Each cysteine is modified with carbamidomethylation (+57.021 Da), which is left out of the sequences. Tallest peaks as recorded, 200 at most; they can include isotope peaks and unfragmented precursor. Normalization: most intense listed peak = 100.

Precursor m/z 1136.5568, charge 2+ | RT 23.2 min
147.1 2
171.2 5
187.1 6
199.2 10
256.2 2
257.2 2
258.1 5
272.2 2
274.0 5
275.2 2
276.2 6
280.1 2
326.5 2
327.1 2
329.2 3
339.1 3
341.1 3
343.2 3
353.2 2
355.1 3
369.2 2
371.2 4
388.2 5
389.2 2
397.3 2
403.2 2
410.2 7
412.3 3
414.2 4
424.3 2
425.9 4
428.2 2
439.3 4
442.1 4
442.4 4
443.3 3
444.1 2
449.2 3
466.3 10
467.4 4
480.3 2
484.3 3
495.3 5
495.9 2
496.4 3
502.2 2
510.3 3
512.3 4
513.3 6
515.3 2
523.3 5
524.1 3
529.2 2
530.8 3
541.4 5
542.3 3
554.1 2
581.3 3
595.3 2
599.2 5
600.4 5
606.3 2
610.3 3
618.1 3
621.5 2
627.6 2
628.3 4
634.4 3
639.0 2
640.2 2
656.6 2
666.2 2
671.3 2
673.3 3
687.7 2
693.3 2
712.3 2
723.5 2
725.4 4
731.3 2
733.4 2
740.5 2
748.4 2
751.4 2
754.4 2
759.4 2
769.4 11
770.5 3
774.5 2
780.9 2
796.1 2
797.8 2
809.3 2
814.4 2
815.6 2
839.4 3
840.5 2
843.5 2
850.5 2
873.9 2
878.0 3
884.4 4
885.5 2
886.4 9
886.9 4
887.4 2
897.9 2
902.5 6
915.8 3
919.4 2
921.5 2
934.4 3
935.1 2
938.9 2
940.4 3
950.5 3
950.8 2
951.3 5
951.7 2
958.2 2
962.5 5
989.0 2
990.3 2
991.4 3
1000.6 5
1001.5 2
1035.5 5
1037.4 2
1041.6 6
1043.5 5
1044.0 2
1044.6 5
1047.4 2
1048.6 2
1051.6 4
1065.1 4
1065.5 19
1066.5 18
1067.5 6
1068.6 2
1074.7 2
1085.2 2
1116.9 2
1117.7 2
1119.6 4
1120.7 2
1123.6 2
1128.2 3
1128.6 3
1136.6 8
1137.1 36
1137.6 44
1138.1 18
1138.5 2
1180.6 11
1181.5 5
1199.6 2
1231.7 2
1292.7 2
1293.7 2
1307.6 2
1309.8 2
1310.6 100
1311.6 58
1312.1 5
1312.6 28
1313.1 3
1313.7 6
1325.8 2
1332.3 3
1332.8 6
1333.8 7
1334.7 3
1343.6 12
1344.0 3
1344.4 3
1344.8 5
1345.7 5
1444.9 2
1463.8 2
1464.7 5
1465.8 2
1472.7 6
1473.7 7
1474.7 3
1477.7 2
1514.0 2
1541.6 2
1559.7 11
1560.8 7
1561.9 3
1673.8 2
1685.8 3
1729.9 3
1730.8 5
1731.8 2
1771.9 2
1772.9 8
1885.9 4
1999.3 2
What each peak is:
  147.1 y1
  388.2 y3
  886.4 y7
  1231.7 y10
  1332.8 y11
  1463.8 y12
  187.1 b2
  274.0 b3
  809.3 b8
  940.4 b9
  1041.6 b10
  371.2 y3-NH3
  256.2 b3-H2O
  628.3 b7-H2O
  389.2 y3 iso1
Shortlist:
* SVSVESGYMTDETKEQILQK 90%
Modified residues: none; Cleavages seen: 8 of 19; From protein: Large ribosomal subunit protein uL10 (rpl10, A9A578); Residues: 251-270; Neutral mass: 2271.099 Da; Residues the ladder does not order: S1-V2, V4-Y8, D11-T13, K14-I17, L18-Q19

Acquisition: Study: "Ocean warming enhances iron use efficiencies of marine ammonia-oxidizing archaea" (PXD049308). The sample material stems from Nitrosopumilus maritimus SCM1. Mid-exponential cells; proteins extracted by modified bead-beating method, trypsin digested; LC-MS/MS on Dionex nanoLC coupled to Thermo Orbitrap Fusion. The sample: strain: SCM1; material: whole cells; medium: trace metal clean medium with 1 mM ammonia. Enzyme used for proteolysis: trypsin. The instrument used was Orbitrap Fusion. MS2 resolution: low (0.5 m/z tolerance).